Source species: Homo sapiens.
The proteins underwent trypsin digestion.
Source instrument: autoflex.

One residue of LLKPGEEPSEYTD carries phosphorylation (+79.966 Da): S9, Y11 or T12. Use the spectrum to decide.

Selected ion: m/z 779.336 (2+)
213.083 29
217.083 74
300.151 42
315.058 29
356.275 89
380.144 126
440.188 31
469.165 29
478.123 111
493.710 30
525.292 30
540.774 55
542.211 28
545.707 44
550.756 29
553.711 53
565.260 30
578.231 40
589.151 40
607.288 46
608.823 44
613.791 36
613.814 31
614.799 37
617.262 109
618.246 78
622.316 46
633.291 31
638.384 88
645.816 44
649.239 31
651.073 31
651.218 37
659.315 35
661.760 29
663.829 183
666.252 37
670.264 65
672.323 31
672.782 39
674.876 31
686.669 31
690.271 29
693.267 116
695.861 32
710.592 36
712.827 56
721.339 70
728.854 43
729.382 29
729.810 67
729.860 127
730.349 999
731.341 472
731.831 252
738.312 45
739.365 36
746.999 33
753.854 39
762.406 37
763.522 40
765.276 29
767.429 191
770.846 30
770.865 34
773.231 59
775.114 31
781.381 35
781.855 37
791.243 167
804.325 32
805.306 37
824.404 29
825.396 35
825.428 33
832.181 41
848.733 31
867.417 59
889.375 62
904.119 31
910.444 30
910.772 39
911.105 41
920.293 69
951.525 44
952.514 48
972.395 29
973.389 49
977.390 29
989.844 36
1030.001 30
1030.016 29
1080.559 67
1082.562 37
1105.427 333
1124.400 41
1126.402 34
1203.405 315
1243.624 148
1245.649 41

T12 is the modified position, so the peptide reads LLKPGEEPSEYT(+79.97)D. The modification must be on T12, not on Y11, to fit y2 at 315.058, b11++ at 622.316 and b11 at 1243.624. Agreement with y3 at 478.123, b10 at 1080.559 and b11 at 1243.624 is found for T12 but not for S9.

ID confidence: 99%
Labelled peaks:
  730.349 p-H3PO4++
  1105.427 y10-H3PO4
  1203.405 y10
  767.429 b7
  663.829 b12-H3PO4++
  791.243 y6
  1243.624 b11
  380.144 y3-H3PO4
  693.267 y6-H3PO4
  478.123 y3
  617.262 y11-H3PO4++
  638.384 b6
  217.083 y2-H3PO4
  920.293 y7
  1080.559 b10
  773.231 y6-H2O
  712.827 b12++
  540.774 b10++
  622.316 b11++
  951.525 b9
  589.151 y4-H2O
  666.252 y11++
  613.791 b11-NH3++
  315.058 y2